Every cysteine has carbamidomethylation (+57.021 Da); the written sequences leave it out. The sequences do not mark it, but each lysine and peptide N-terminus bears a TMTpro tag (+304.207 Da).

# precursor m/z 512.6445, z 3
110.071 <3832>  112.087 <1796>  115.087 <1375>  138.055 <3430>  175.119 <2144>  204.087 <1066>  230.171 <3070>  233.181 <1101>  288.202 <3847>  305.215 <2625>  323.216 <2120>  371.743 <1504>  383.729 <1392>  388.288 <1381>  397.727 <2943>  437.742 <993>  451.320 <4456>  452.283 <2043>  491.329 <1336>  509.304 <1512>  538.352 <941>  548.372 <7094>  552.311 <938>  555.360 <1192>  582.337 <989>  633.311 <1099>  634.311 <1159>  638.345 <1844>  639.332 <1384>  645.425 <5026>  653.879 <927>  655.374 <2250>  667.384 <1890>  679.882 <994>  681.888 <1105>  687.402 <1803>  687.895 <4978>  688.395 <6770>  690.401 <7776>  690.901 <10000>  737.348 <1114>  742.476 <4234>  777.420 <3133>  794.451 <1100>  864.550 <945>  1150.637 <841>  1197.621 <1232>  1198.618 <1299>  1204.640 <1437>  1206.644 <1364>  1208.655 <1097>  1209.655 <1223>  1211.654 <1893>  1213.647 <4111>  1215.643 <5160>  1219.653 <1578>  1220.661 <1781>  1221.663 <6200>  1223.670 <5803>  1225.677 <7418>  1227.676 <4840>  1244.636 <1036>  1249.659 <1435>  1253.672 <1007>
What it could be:
* FGERPPPK (99%)
Mods: only the fixed ones; Calculated mass: 1534.9117 Da; Mass error: -0.0 ppm; Intensity explained: 26%; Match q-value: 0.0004; From protein: Recombining binding protein suppressor of hairless (RBPJ, Q06330); Protein positions: 22-29; Taxon: Homo sapiens; Neutral mass: 1534.912 Da; Order not fixed by the main ion series: none
What each peak is:
112.087 → imm. R-NH3
305.215 → cleaved tag
323.216 → y3(2+)
371.743 → y4(2+)
397.727 → b4(2+)
437.742 → b5-NH3(2+)
451.320 → y1
452.283 → b1
509.304 → b2
548.372 → y2
638.345 → b3
645.425 → y3
742.476 → y4
777.420 → b4-NH3
794.451 → b4

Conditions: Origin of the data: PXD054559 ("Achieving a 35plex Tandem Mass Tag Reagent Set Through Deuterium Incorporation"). The sample was sourced from Homo sapiens. The digestion used trypsin. MS/MS fragmentation: HCD.